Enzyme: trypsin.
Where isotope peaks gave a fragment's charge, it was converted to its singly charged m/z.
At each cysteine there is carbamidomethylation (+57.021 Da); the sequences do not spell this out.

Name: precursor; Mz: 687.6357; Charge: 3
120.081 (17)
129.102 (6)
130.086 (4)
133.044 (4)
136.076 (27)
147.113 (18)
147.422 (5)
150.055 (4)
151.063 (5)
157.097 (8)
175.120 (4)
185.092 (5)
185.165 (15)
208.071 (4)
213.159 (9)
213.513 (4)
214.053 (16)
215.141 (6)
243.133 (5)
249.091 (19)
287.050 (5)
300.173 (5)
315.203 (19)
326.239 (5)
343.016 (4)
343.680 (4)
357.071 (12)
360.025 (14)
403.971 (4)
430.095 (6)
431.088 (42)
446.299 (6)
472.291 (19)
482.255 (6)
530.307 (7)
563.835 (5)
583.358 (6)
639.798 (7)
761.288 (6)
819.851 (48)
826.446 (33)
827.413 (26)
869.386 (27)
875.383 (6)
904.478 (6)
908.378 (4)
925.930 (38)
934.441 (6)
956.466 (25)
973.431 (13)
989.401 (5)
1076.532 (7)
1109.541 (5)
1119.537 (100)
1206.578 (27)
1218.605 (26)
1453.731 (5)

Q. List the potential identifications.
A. TM(ox)ACESFVYEDEHSLVK (prob. 99%)

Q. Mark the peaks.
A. y1 = 147.113; y4 = 446.299; y5 = 583.358; y8 = 956.466; y9 = 1119.537; y10 = 1218.605; b2 = 249.091; y1-H2O = 129.102; y1-NH3 = 130.086; y4-NH3^2+ = 215.141; b2-CH4SO = 185.092; Imm-F = 120.081; Imm-C(cam) = 133.044; Imm-Y = 136.076

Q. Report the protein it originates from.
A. Organic cation transporter protein-like (LOC113493833, A0A7E5VHD4, Trichoplusia ni), residues 110 to 126.